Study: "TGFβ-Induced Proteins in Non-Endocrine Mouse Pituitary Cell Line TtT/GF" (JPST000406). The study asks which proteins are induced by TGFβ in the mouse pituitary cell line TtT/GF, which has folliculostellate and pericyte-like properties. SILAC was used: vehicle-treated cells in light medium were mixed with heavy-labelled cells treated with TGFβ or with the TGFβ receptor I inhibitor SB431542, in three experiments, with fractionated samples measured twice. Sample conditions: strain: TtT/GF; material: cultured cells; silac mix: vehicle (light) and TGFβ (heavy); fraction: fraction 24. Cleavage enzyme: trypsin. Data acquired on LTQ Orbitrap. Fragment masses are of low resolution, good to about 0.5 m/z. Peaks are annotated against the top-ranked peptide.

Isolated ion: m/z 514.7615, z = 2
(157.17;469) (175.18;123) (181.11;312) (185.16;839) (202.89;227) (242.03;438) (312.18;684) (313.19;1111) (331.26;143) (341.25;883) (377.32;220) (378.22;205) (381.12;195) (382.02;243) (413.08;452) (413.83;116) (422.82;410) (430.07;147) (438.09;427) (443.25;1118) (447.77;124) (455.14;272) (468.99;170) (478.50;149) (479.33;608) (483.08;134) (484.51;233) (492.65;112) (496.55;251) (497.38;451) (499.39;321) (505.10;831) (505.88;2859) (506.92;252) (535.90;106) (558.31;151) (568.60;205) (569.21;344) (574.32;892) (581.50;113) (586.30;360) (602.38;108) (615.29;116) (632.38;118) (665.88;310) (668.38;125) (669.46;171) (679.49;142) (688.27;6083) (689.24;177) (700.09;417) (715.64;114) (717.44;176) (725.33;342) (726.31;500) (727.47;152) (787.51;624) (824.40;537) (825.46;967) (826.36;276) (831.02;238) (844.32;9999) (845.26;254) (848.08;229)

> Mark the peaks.
y1 +R(+6) (181.11), y2 +M (312.18), y3 +M (443.25), y4 +M (574.32), y5 +N (688.27), y6 +V (787.51), y7 +G (844.32), y7^2 (422.82), y8^2 +L (479.33), b2 +AL (185.16), b3 +G (242.03), b4 +V (341.25), b5 +N (455.14), b6 +M (586.30), b6-NH3 (569.21), a2 (157.17), a4 (313.19), precursor-H2O^2 (505.88), y5 13C (689.24), y7 13C (845.26)

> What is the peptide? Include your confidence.
ALGVNMMMR(+6)
Assignment confidence: very high, 99%

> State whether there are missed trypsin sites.
There are none.

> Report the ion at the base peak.
The m/z 844.32 peak is y7, meaning the last 7 residues (GVNMMMR), charge 1+.